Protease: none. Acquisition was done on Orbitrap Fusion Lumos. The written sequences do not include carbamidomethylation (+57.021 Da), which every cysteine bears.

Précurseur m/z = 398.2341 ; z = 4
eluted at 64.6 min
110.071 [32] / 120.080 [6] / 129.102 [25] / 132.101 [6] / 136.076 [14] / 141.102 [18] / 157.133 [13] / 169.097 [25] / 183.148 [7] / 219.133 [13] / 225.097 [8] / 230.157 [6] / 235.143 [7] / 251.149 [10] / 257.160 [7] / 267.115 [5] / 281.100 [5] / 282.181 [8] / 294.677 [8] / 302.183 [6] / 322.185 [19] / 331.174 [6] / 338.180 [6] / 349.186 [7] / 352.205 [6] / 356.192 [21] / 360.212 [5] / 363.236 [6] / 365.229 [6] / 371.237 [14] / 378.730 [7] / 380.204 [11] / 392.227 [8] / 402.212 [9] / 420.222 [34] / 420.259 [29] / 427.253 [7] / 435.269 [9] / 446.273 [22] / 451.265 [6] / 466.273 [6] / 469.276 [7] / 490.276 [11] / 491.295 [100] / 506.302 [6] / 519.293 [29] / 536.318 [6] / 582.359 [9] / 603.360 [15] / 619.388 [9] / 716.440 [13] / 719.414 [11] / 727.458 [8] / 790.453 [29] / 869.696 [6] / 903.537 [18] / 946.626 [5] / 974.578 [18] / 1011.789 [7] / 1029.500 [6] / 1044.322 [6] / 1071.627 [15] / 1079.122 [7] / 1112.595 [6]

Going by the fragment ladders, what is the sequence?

Precursor at m/z 398.2341 and 4+, hence neutral mass 1588.907 Da.

y series from the C-terminal end, starting value H2O + H+ (19.018):
y1 132.101: +113.083 = L/I
y2 219.133: +87.032 = S
y3 356.192: +137.059 = H
y4 469.276: +113.084 = L/I
y5 582.359: +113.083 = L/I
y6 719.414: +137.055 = H
y7 790.453: +71.039 = A
y8 903.537: +113.084 = L/I
y9 974.578: +71.041 = A
y10 1071.627: +97.049 = P
MH+ - last y ion: 518.29 = residues left unassigned

In the b series, reading runs from the N-terminus and begins at a proton (1.007):
b 257.160: +256.153 = a gap that may be K + Q (this step gives no order)
b 420.222: +163.062 = Y
b 519.293: +99.071 = V

Result: <gap 256.153>YVPALAHLLHSL, incomplete where a mass is shown. Mass does not tell L from I, so L stands for either.

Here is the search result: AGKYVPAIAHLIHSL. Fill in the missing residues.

AGK weighs 256.154, for the gap of 256.153.
Calculated mass 1588.909 Da; observed 1588.907 Da.

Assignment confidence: confident, 99%
Annotated peaks: 132.10 is y1, 219.13 is y2, 356.19 is y3, 469.28 is y4, 235.14 is y4 2+, 582.36 is y5, 719.41 is y6, 360.21 is y6 2+, 790.45 is y7, 903.54 is y8, 974.58 is y9, 1071.63 is y10, 536.32 is y10 2+, 257.16 is b3, 420.22 is b4, 519.29 is b5, 338.18 is y3-H2O, 451.27 is y4-H2O, 120.08 is b3-H2O 2+, 402.21 is b4-H2O, 427.25 is b9-H2O 2+, 392.23 is a4, 491.30 is a5, 141.10 is internal-PA-CO, 169.10 is internal-PA, 225.10 is internal-HS, 251.15 is internal-HL, 282.18 is internal-PAI, 322.19 is internal-IAH, 349.19 is internal-GKY, 435.27 is internal-IAHL, 490.28 is internal-PAIAH, 603.36 is internal-PAIAHL, 110.07 is immonium H, 136.08 is immonium Y